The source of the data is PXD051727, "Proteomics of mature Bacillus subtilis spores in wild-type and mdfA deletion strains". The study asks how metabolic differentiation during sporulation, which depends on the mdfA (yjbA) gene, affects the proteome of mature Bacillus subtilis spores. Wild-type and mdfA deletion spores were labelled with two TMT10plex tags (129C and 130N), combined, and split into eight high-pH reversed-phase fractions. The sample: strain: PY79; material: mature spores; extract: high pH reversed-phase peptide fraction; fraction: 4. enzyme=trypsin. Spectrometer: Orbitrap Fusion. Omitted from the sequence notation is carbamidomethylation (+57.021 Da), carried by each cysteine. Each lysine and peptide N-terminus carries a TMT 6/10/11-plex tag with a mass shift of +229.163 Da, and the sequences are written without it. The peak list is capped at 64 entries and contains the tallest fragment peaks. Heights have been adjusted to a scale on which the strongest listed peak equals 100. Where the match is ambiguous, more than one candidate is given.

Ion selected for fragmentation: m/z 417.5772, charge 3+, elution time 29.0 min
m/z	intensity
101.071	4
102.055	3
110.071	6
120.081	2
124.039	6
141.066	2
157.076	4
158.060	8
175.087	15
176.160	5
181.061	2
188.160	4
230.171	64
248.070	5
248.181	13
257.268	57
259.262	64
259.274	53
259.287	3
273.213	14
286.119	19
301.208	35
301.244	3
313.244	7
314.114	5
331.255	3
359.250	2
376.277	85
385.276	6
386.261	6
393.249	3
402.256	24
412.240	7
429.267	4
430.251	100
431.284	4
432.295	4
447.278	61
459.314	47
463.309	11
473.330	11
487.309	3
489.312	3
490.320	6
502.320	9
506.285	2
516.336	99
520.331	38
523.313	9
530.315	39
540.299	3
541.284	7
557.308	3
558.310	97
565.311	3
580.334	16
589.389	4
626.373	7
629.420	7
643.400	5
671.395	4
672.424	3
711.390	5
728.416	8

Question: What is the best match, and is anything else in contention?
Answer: AEQLGM[Oxidation]K (high, 99%)

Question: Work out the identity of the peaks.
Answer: 376.277: y1, 523.313: y2, 580.334: y3, 301.208: b1, 430.251: b2, 558.310: b3, 671.395: b4, 728.416: b5, 359.250: y1-NH3, 459.314: y2-CH4SO, 506.285: y2-NH3, 516.336: y3-CH4SO, 629.420: y4-CH4SO, 412.240: b2-H2O, 540.299: b3-H2O, 541.284: b3-NH3, 711.390: b5-NH3, 273.213: a1, 402.256: a2, 530.315: a3, 643.400: a4, 101.071: imm(Q), 102.055: imm(E), 230.171: intact tag

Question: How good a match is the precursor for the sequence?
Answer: m/z (calc) = 417.5775; error = -0.7 ppm.

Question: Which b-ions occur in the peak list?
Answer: b1, b2, b3, b4 and b5.

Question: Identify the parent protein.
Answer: D-alanyl-D-alanine carboxypeptidase DacB (dacB, P35150), residues 142 to 148.